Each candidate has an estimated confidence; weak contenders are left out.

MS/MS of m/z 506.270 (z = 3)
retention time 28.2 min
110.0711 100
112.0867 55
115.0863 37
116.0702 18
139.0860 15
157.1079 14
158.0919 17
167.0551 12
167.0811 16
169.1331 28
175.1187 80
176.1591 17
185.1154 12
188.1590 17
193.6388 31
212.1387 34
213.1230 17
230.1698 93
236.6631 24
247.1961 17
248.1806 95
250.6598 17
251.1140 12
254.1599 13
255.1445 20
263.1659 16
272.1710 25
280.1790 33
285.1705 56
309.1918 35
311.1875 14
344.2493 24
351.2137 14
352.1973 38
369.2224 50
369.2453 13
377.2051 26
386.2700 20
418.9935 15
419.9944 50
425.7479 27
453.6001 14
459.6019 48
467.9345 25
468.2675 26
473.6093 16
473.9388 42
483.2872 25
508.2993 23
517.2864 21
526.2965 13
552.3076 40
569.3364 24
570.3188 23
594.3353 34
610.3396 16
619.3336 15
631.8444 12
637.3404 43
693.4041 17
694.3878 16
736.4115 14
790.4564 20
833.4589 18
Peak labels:
ion	m/z
y1	175.12
y2	272.17
y3	369.22
y3 2+	185.12
y4 2+	263.17
y7 2+	425.75
b1	386.27
b1 2+	193.64
b2 2+	250.66
y1-H2O	157.11
y1-NH3	158.09
y2-H2O	254.16
y2-NH3	255.14
y3-H2O	351.21
y3-NH3	352.20
y4-NH3	508.30
y5-NH3	637.34
y6-NH3	736.41
y7-NH3	833.46
b2-NH3	483.29
b3-H3PO4	569.34
b3-H3PO4 2+	285.17
precursor-H3PO4 3+	473.61
imm R-NH3	112.09
intact tag	230.17
Matches:
* (+229.16)-RNS(+79.97)PVERPPR (0.99)
PTMs: a TMT 6/10/11-plex tag on the N-terminus and phosphorylation on S3
Molecular formula: C58[13C]4H107N21[15N]O20P
Monoisotopic mass: 1515.7874 Da
Matched intensity: 42%
Bonds covered: 7 of 9
Protein's organism: Homo sapiens
Order not fixed by the main ion series: P4-E6

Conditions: Organism: Homo sapiens. Conditions of this sample: strain: KKU-213; material: biliary tract cancer cells; extract: IMAC phosphopeptide enrichment. Proteins were digested with trypsin. These spectra were measured on Q Exactive.